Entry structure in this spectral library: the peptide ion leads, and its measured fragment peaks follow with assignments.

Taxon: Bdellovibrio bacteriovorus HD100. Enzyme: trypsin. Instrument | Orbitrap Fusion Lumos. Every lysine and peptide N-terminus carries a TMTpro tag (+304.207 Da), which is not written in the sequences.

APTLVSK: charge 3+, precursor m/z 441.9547
226.163 1 = y1²⁺
226.810 2
226.824 10
230.170 5
233.182 1
237.156 1
264.677 6
269.679 2 = y2²⁺
278.674 5
287.187 1
305.214 7 = cleaved tag
321.219 6
335.216 2
348.256 5 = a1
362.235 1
375.248 3
376.251 61 = b1
388.288 3
414.276 1
450.317 1
451.320 34 = y1
461.305 2
473.304 2 = b2
530.325 13
538.352 100 = y2
546.356 6 = a3
548.336 14
556.341 45 = b3-H2O
565.362 11
574.352 70 = b3
619.409 2 = y3-H2O
633.426 3
637.420 19 = y3
643.409 7
659.440 16 = a4
661.420 7
669.426 9 = b4-H2O
687.436 50 = b4
745.309 1
750.503 1 = y4
Confidence: 0.99

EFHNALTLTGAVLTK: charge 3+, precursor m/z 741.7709
215.138 2 = int. LT
226.814 7
226.830 4
230.113 3 = int. TGA
230.169 4
233.180 2
254.149 2 = int. LTG-H2O
272.158 1 = int. LTG
299.061 2
299.171 1 = int. NAL
305.213 4 = cleaved tag
329.180 2 = int. TGAV
343.198 1 = int. LTGA
345.697 6
359.193 1
359.695 26 = b3²⁺
382.206 2
388.288 3
416.716 80 = b4²⁺
434.256 9 = b1
438.236 9
451.319 35 = y1
452.234 100 = b5²⁺
486.265 9
494.779 12
508.776 34 = b6²⁺
541.782 10
550.295 81 = b7-H2O²⁺
552.366 49 = y2
559.300 24 = b7²⁺
581.323 16 = b2
606.837 13 = b8-H2O²⁺
657.360 16 = b9-H2O²⁺
665.450 43 = y3
685.871 18 = b10-H2O²⁺
694.875 12 = b10²⁺
695.377 13 = b10²⁺+i
718.382 14 = b3
721.891 2
730.393 10 = b11²⁺
730.896 11 = b11²⁺+i
764.519 19 = y4
785.482 2
804.430 1 = a4
832.426 6 = b4
835.554 6 = y5
874.566 1 = y6-H2O
875.469 2 = a5
890.398 2
892.576 16 = y6
903.460 8 = b5
976.614 1
988.552 2 = a6
993.622 13 = y7
1016.542 6 = b6
1099.586 2 = b7-H2O
1106.708 4 = y8
1207.753 4 = y9
1212.656 1 = b8-H2O
1305.624 1
1321.628 5
1324.630 4
1325.217 1
1327.647 3
Confidence: 0.99